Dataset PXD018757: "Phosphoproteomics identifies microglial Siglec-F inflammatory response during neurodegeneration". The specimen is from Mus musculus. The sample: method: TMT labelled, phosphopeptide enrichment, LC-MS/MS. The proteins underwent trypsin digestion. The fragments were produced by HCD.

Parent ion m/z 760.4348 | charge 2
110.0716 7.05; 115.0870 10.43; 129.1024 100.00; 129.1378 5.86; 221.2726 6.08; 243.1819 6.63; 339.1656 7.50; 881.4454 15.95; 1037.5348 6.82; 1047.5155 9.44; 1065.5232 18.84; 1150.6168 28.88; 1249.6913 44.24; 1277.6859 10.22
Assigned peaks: 1150.6168 = y9, 129.1024 = y1-H2O
Best match: KQIFQQLTERTK, 60%; or another sequence or form, 40%